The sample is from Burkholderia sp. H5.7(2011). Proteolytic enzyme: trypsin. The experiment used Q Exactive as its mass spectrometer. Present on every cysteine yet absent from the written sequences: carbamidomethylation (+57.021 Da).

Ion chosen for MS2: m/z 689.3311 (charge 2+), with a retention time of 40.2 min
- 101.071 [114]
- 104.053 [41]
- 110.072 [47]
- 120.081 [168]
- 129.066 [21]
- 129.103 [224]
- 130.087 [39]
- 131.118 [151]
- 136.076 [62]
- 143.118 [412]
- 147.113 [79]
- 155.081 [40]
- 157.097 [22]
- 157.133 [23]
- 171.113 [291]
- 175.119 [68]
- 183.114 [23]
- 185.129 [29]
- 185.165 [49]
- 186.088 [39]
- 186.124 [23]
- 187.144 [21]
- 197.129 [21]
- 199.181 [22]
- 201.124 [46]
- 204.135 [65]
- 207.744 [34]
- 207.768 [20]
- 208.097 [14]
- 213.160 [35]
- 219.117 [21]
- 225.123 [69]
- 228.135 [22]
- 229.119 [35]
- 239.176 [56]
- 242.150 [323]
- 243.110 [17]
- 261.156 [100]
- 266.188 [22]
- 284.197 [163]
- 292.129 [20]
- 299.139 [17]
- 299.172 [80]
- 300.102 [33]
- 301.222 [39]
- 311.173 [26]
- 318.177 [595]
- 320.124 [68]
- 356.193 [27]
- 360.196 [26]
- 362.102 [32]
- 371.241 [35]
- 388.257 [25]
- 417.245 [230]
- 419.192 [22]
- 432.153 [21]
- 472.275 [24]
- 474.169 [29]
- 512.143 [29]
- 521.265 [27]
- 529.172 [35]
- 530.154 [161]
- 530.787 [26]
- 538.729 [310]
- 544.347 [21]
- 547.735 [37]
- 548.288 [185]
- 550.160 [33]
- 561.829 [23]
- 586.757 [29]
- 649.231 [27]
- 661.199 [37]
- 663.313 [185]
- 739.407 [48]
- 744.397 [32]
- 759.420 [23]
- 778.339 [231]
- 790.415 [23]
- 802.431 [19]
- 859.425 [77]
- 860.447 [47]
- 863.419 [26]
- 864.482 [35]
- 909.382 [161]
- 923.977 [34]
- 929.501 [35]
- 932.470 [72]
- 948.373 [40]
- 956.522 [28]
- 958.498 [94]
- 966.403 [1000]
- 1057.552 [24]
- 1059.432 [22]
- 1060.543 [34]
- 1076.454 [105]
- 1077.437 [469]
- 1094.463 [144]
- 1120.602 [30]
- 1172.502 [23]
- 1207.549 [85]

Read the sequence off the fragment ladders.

Charge 2+ and m/z 689.3311 put the neutral mass of the precursor at 1376.648 Da.

We read the y series from the C-terminus, starting from water plus a proton (19.018):
y1 147.113: +128.095 = K
y2 204.135: +57.022 = G
y3 261.156: +57.021 = G
y4 318.177: +57.021 = G
y5 417.245: +99.068 = V
y6 548.288: +131.043 = M
y7 663.313: +115.025 = D
y8 778.339: +115.026 = D
y9 909.382: +131.043 = M
y10 966.403: +57.021 = G
y11 1094.463: +128.060 = Q
y12 1207.549: +113.086 = L/I
From the final y ion to the full peptide (MH+): 170.11 = maybe A + V, or G + L/I; order not shown

Starting from a proton (1.007), the b series reads from the N-terminus:
b2 171.113: +170.106 = maybe A + V, or G + L/I; order not shown
b3 284.197: +113.084 = L/I

Reading, N- to C-terminus: [170.106]LQGMDDMVGGGK (unresolved stretches are given as masses). I and L are not distinguished.

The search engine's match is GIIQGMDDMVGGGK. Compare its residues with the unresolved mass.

170.106: GI, 170.106 by calculation
Calculated mass 1376.643 Da; observed 1376.648 Da.

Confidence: 99%
Assigned peaks:
101.07 → imm. Q
104.05 → imm. M
129.10 → y1-H2O
130.09 → y1-NH3
143.12 → a2
147.11 → y1
157.10 → internal-VG
171.11 → b2
186.09 → internal-QG
186.12 → y2-H2O
204.14 → y2
242.15 → internal-IQ
261.16 → y3
266.19 → b3-H2O
284.20 → b3
299.17 → internal-IQG
318.18 → y4
362.10 → internal-MDD
417.25 → y5
432.15 → internal-QGMD
538.73 → y11-H2O^2
547.74 → y11^2
548.29 → y6
663.31 → y7
778.34 → y8
909.38 → y9
966.40 → y10
1076.45 → y11-H2O
1077.44 → y11-NH3
1094.46 → y11
1207.55 → y12